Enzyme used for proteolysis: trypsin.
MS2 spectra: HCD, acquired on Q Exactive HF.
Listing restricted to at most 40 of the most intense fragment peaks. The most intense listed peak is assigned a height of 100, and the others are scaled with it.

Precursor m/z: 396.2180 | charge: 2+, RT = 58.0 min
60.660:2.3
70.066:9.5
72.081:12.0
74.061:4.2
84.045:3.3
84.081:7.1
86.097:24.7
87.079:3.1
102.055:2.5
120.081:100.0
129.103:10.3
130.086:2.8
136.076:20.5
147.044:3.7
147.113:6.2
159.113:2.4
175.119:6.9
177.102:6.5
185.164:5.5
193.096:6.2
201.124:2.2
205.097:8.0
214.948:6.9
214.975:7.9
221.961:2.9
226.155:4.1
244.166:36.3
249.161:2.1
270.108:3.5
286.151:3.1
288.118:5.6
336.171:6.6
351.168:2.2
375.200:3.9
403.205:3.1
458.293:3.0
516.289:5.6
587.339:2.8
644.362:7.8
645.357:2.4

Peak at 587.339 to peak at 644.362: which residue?
It works out to 57.023, which fits glycine (G) (residue mass 57.021).

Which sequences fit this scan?
FGETLPK
Certainty: secure

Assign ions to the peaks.
imm(P) at 70.066 | imm(T) at 74.061 | imm(E-H2O) at 84.045 | imm(K-NH3) at 84.081 | imm(L/I) at 86.097 | imm(E) at 102.055 | imm(F) at 120.081 | y1-H2O at 129.103 | y1-NH3 at 130.086 | y1 at 147.113 | a2 at 177.102 | b2 at 205.097 | y2-H2O at 226.155 | y2 at 244.166 | int GET-H2O at 270.108 | int GET at 288.118 | y4 at 458.293 | y5 at 587.339 | y6 at 644.362

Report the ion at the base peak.
mz=120.081; ion=imm(F); description=the immonium ion of phenylalanine

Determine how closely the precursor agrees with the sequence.
The m/z calculates to 396.2185, so the error is -1.3 ppm.